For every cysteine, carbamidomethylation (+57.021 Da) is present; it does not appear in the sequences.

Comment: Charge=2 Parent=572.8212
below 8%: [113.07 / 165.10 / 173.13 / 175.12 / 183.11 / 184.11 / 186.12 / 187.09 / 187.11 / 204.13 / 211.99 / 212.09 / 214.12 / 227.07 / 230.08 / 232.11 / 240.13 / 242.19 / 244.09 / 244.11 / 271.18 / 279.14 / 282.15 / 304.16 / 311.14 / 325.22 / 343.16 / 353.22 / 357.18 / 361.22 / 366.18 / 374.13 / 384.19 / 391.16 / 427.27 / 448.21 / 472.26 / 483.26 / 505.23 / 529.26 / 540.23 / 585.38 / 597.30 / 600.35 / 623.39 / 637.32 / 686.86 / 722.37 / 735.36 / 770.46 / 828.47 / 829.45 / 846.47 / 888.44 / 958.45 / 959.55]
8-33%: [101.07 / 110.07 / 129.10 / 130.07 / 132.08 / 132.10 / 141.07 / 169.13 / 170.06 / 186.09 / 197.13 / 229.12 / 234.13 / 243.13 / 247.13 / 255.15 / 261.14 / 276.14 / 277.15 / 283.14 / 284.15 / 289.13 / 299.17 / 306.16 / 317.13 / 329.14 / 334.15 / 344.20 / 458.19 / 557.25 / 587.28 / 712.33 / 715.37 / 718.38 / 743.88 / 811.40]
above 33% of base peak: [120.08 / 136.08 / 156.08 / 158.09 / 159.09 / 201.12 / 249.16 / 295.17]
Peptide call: NALKPVFQDL
Conf.: high
Chemical formula: C53H85N13O15 | Theoretical neutral mass: 1143.6288 Da | Precursor error: -0.8 ppm | Matched intensity: 26% | Backbone bonds with an ion: 7 of 9 | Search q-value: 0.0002 | Species: Saccharomyces cerevisiae | Observed mass: 1143.628 Da | Cleavage: one end was not made by the enzyme | Order not fixed by the main ion series: N1-A2, P5-V6
Annotated peaks:
  101.07 imm Q
  120.08 imm F
  132.10 y1
  158.09 a2
  186.09 b2
  229.12 y2-18
  247.13 y2
  271.18 a3
  282.15 b3-17
  299.17 b3
  325.22 int(KPV)
  344.20 int(PVF)
  357.18 y3-18
  391.16 int(FQD)
  427.27 b4
  472.26 int(PVFQ)
  505.23 y4-17
  587.28 int(PVFQD)
  623.39 b6
  718.38 y6
  770.46 b7
  828.47 y7-18
  829.45 y7-17
  846.47 y7
  959.55 y8

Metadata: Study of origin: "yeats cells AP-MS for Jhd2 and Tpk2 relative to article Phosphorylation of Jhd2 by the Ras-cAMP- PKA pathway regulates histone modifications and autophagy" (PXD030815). The sample comes from Saccharomyces cerevisiae. The sample: material: affinity-purified protein complexes from cell lysate; medium: YPD rich medium; time: grown to OD600 1.0; extract: anti-FLAG or IgG bead affinity purification, on-bead trypsin digest. The digest was prepared with trypsin. The instrument was Q Exactive HF, and the fragmentation method was HCD.